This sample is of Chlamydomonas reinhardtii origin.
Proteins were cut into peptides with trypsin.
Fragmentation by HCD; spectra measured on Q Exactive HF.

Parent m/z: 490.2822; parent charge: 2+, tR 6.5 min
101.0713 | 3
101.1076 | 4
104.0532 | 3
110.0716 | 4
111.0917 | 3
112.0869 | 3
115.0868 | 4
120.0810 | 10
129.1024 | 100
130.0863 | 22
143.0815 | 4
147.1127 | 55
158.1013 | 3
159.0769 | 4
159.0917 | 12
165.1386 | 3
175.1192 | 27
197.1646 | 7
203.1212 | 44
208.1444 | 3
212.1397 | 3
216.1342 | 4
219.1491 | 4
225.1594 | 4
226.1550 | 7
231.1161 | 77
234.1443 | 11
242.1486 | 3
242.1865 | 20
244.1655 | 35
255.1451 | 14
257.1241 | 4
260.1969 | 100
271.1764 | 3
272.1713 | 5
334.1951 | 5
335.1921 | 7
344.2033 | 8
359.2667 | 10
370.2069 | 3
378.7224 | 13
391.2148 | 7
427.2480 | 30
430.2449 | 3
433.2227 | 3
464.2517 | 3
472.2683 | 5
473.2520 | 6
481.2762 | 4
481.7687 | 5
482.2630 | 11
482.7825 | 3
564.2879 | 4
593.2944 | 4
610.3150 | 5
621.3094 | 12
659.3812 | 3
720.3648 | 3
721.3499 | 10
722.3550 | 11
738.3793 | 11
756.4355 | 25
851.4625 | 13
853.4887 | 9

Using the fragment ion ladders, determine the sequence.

The precursor's neutral mass is 978.550 Da, given m/z 490.2822 and charge 2+.

y ladder (C-terminus first), start = water + proton (19.018):
y1 147.1127: +128.0949 = K
y2 234.1443: +87.0316 = S
y3 335.1921: +101.0478 = T
y4 482.2630: +147.0709 = F
y5 610.3150: +128.0520 = Q
y6 738.3793: +128.0643 = Q
y7 851.4625: +113.0832 = L/I
Difference between MH+ and the last y ion: 128.09 = K

KLQQFTSK is the matched peptide, and its calculated mass is 978.550 Da. These steps cannot tell L from I.

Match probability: 99%
Ion assignments:
y1-H2O: 129.1024
y1: 147.1127
y1-NH3: 130.0863
b2: 242.1865
y7: 851.4625
y2: 234.1443
y4: 482.2630
y6: 738.3793
imm. F: 120.0810
y6-NH3: 721.3499
y3: 335.1921
y5: 610.3150
prec-NH3^2: 481.7687
y5-NH3: 593.2944
y2-H2O: 216.1342
a1: 101.1076
b2-NH3: 225.1594
prec-H2O^2: 481.2762
imm. Q: 101.0713
internal LQQ: 370.2069
y4-H2O: 464.2517
y6-H2O: 720.3648